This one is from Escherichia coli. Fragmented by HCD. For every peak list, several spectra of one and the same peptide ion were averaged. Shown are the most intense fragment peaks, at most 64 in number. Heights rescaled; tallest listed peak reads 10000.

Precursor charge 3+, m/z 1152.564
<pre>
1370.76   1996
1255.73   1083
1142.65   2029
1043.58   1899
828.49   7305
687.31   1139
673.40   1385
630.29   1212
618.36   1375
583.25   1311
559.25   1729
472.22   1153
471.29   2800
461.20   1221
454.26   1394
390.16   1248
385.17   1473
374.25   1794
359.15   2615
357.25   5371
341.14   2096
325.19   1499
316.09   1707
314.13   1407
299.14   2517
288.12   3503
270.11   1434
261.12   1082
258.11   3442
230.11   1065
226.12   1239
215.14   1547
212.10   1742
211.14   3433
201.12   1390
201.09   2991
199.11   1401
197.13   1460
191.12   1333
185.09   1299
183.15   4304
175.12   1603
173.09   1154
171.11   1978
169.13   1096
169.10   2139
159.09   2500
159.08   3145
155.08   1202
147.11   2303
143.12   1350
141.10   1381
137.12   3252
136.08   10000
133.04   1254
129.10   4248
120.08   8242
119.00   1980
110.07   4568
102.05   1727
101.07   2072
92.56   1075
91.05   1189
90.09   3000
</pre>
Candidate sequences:
#1 TGEAFAAGLAPDCAITVHTQADTSSPDPLFNPLK - about even
Fragment annotation: 120.08 imm(F), 828.49 y7, 357.25 y3, 110.07 imm(H), 129.10 y1-18, 288.12 b3, 258.11 GEA internal, 159.08 b2, 471.29 y4, 359.15 b4, 147.11 y1, 341.14 b4-18, 101.07 imm(Q), 559.25 b6-18, 102.05 imm(E), 316.09 PDC internal, 325.19 NPL internal, 270.11 b3-18, 454.26 y4-17, 618.36 y5, 630.29 b7-18, 687.31 b8-18